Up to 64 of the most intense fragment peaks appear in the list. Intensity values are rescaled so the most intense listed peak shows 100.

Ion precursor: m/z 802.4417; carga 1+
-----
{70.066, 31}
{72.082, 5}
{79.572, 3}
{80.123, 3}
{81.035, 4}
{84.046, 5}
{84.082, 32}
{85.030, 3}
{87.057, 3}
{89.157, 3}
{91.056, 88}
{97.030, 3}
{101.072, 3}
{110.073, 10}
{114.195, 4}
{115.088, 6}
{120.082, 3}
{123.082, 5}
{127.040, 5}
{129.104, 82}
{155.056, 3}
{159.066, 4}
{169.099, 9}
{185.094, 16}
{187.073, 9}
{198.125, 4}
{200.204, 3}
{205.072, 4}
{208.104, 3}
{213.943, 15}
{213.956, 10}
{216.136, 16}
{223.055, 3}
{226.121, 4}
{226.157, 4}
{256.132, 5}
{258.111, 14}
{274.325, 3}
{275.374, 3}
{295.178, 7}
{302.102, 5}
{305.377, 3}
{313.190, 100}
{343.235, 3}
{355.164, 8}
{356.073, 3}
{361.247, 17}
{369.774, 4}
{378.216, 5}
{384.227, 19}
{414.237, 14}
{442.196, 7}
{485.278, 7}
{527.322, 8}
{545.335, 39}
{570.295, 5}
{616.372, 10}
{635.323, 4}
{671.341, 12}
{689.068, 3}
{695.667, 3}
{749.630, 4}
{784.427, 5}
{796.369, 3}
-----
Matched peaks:
- y3, 361.247
- y5, 545.335
- y6, 616.372
- b2, 187.073
- b3, 258.111
- b4, 355.164
- b5, 442.196
- b6, 570.295
- b7, 671.341
- y3-H2O, 343.235
- y5-H2O, 527.322
- precursor-H2O, 784.427
- int APS, 256.132
- int PSK-H2O, 295.178
- int PSK, 313.190
- int APSK, 384.227
- int PSKT, 414.237
- imm P, 70.066
- imm E-H2O, 84.046
- imm K-NH3, 84.082
ID: GEAPSKTL 99%
Modifications: none; Chemical formula: C34H59N9O13; Calculated monoisotopic mass: 801.4232 Da; Mass error: +13.9 ppm; Explained intensity: 48%; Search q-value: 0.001; Protein match: PRELI domain-containing protein 1, mitochondrial (PRELID1, Q9Y255); Residues whose order the peaks leave open: G1-E2

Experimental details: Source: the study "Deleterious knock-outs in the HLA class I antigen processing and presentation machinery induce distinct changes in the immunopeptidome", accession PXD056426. Source species: Homo sapiens. Conditions of this sample: strain: HAP1; material: cultured cells; extract: HLA class I immunopeptides (W6/32 immunoprecipitation). Protease treatment was omitted before the peptides were measured. The measurements used Q Exactive HF as the mass spectrometer and HCD for fragmentation.